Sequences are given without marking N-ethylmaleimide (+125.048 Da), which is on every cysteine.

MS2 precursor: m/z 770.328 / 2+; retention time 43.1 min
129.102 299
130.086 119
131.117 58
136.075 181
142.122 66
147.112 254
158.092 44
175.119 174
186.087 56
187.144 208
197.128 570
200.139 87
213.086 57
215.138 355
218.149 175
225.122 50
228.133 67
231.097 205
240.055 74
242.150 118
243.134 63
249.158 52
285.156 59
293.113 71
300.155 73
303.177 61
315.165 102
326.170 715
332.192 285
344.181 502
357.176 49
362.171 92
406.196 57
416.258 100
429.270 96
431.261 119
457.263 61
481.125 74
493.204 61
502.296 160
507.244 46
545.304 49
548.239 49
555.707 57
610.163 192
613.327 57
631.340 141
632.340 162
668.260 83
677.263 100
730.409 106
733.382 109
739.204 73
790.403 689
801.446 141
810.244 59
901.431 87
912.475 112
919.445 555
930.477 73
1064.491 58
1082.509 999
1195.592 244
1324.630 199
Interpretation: LQDAEEAVEAVNAK + an iron(III) ion in place of three protons (+52.911 Da) (site open) (0.90)
Observed mass: 1538.641 Da
Matched peaks: {"129.102": "y1-H2O", "130.086": "y1-NH3", "147.112": "y1", "200.139": "y2-H2O", "218.149": "y2", "225.122": "b2-NH3", "242.150": "b2", "285.156": "internal AVN", "300.155": "internal EAV", "315.165": "y3-NH3", "332.192": "y3", "431.261": "y4", "481.125": "b4", "502.296": "y5", "610.163": "b5", "613.327": "y6-H2O", "631.340": "y6", "730.409": "y7", "739.204": "b6", "801.446": "y8", "810.244": "b7", "912.475": "y9-H2O"}

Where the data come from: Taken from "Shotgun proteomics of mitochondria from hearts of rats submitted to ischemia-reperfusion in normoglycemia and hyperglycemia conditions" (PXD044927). Species: Rattus norvegicus. Conditions of this sample: material: cardiac mitochondria; treatment: ex vivo ischemia-reperfusion; medium: hyperglycemic Krebs-Henseleit buffer. The digesting enzyme was trypsin. Instrument for these spectra: Q Exactive HF.